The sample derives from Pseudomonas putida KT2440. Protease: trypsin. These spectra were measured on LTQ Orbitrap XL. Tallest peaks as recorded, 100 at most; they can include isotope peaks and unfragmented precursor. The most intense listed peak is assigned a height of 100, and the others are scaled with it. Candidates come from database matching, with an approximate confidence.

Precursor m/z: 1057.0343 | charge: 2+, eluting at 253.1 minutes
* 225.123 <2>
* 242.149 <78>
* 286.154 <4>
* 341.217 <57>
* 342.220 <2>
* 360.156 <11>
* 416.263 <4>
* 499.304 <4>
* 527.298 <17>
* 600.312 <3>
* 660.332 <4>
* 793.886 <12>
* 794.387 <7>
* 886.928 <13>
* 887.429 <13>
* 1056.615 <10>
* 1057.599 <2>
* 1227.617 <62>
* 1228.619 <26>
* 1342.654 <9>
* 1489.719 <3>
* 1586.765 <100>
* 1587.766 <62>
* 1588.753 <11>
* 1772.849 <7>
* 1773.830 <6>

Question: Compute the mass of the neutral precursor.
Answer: Evaluating 2 × (m/z − 1.00728) gives 2112.054 Da.

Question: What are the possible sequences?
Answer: LQVWPFDPLELDEDQLR (prob. 0.99)

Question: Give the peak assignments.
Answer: 416.26 y3; 660.33 y5; 1227.62 y10; 1342.65 y11; 1489.72 y12; 1586.77 y13; 793.89 y13^2; 1772.85 y14; 886.93 y14^2; 242.15 b2; 341.22 b3; 527.30 b4; 225.12 b2-NH3; 499.30 a4; 286.15 internal-VW; 360.16 internal-PFD; 342.22 b3 13C; 794.39 y13^2 13C; 887.43 y14^2 13C; 1228.62 y10 13C; 1587.77 y13 13C

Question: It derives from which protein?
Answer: Uncharacterized protein (PP_5489, A0A140FW43), residues 109 to 125.

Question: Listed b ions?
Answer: b2, b3 and b4.

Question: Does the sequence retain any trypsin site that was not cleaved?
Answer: No, none.

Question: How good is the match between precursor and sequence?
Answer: The computed m/z is 1057.0337; the error is therefore +0.6 ppm.